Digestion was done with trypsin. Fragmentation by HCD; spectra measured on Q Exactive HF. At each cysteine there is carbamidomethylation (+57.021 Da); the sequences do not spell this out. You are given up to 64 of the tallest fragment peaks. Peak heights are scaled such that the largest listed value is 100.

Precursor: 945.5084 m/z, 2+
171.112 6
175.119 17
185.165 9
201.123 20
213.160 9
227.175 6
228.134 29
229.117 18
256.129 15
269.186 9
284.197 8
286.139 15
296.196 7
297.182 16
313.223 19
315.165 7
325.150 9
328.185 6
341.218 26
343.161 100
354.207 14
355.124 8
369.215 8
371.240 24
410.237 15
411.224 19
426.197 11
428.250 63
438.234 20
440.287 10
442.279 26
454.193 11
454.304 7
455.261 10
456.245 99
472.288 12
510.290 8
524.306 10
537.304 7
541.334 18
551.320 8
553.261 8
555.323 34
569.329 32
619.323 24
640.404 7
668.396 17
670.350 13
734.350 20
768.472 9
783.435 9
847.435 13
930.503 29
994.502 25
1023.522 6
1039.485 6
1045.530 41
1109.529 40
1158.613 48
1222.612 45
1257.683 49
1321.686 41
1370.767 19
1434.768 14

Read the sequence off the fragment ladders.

The precursor has m/z 945.5084 and charge 2+, which gives a neutral mass of 1889.002 Da.

y ions read from the C-terminal end; the starting point is water plus a proton (19.018):
y1 175.119: +156.101 = R
y3 371.240: +196.121 = a gap that may be P + V (this step gives no order)
y4 472.288: +101.048 = T
y5 619.323: +147.035 = M(+15.99)
y6 734.350: +115.027 = D
y7 847.435: +113.085 = L/I
y8 994.502: +147.067 = F
y9 1109.529: +115.027 = D
y10 1222.612: +113.083 = L/I
y11 1321.686: +99.074 = V
y12 1434.768: +113.082 = L/I
Step from the last y ion to MH+: 455.24 = an unread stretch

b ladder as read from the N-terminus, with a proton (1.007) as the base:
b2 229.117: +228.110 = a gap that may be D + L/I, or E + V, or M + P (this step gives no order)
b3 286.139: +57.022 = G
b4 343.161: +57.022 = G
b5 456.245: +113.084 = L/I
b6 569.329: +113.084 = L/I
b7 668.396: +99.067 = V

Together the steps give [228.110 Da]GGLLVLDFLDM(ox)T[196.121 Da]R, with each open stretch written as its mass. L stands for leucine or isoleucine, which have the same mass.

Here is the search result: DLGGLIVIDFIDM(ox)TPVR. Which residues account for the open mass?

228.110 Da is DL, whose residues add up to 228.111.
196.121 Da is PV, whose residues add up to 196.121.
Its calculated mass is 1888.997 Da, and the precursor gives 1889.002.

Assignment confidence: 99%
Assigned peaks: {"175.119": "y1", "371.240": "y3", "472.288": "y4", "619.323": "y5", "734.350": "y6", "847.435": "y7", "994.502": "y8", "1109.529": "y9", "1222.612": "y10", "1321.686": "y11", "1434.768": "y12", "229.117": "b2", "286.139": "b3", "343.161": "b4", "456.245": "b5", "569.329": "b6", "668.396": "b7", "455.261": "y4-NH3", "555.323": "y5-CH4SO", "670.350": "y6-CH4SO", "783.435": "y7-CH4SO", "930.503": "y8-CH4SO", "1045.530": "y9-CH4SO", "1158.613": "y10-CH4SO", "1257.683": "y11-CH4SO", "1370.767": "y12-CH4SO", "325.150": "b4-H2O", "438.234": "b5-H2O", "551.320": "b6-H2O", "201.123": "a2", "315.165": "a4", "428.250": "a5", "541.334": "a6", "640.404": "a7", "171.112": "internal LG", "185.165": "internal IV-CO", "213.160": "internal IV", "227.175": "internal LI", "228.134": "internal LGG", "284.197": "internal GLI", "328.185": "internal VID", "341.218": "internal LGGL"}